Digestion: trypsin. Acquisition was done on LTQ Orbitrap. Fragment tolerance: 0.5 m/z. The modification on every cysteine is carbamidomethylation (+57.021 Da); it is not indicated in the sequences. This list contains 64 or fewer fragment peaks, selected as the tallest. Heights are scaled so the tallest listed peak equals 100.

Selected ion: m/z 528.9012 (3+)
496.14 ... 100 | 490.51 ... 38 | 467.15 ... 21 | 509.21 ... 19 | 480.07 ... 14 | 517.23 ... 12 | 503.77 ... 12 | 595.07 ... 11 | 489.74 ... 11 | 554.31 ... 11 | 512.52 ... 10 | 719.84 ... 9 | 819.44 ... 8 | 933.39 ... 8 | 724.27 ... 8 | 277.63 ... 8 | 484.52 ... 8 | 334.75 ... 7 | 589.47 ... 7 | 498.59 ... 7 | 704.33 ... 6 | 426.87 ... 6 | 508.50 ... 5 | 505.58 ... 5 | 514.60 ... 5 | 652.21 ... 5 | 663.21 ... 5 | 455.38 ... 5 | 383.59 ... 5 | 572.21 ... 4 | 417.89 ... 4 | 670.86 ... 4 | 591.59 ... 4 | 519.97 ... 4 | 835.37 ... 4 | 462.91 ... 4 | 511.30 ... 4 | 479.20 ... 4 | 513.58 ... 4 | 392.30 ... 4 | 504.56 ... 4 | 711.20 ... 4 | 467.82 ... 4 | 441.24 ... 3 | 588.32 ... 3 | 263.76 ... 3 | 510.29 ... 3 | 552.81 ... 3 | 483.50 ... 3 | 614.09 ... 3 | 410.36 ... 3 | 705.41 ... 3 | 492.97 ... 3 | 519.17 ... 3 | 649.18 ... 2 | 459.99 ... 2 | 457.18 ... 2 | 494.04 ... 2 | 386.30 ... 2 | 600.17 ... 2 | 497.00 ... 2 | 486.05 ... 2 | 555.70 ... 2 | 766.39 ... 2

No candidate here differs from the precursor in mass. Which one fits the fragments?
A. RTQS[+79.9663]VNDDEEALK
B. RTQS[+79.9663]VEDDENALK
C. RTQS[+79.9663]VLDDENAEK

Answer: A

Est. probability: 85%
Lower-ranked matches: RT[+79.9663]QSVNDDEEALK (10%)
Annotated peaks (top candidate): 589.47 = y5 | 704.33 = y6 | 819.44 = y7 | 933.39 = y8 | 467.15 = y8++ | 517.23 = y9++ | 386.30 = b3 | 652.21 = b5 | 766.39 = b6 | 719.84 = b12++ | 334.75 = b6-H3PO4++ | 392.30 = b7-H3PO4++ | 489.74 = b8-H2O++ | 490.51 = b8-NH3++ | 670.86 = b12-H3PO4++ | 554.31 = b5-H3PO4 or b9-H2O++ | 496.14 = prec-H3PO4+++ | 705.41 = y6 M+1